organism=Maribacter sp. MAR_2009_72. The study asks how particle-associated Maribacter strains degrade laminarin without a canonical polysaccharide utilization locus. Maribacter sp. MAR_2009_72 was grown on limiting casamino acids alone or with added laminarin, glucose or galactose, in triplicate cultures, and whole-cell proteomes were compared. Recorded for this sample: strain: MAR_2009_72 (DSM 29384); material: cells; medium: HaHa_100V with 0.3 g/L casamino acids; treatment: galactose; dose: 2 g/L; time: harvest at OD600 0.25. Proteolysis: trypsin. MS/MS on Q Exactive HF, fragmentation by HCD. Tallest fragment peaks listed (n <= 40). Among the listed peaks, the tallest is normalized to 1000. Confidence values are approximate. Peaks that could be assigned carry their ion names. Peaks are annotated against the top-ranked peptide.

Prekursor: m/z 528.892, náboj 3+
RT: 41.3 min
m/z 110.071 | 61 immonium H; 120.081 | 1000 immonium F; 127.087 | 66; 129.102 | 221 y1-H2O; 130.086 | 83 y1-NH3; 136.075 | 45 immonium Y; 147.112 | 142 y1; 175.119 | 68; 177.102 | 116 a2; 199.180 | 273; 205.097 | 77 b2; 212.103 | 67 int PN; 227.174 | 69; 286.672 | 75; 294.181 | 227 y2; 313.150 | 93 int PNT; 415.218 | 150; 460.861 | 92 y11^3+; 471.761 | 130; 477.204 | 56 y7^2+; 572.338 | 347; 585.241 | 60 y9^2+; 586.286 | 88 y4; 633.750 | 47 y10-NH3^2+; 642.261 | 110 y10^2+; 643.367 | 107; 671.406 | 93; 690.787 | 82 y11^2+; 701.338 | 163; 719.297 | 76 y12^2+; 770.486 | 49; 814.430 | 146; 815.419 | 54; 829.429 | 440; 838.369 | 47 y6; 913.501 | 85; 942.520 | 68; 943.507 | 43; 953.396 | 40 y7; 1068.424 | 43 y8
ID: FGPNTDDHDYEFK
How sure: 99%
PTMs: none; Molecular formula: C71H93N17O25; Matched intensity: 54%; Bonds covered: 10 of 12; Neutral mass: 1583.654 Da; Residues the ladder does not order: H8-D9, Y10-E11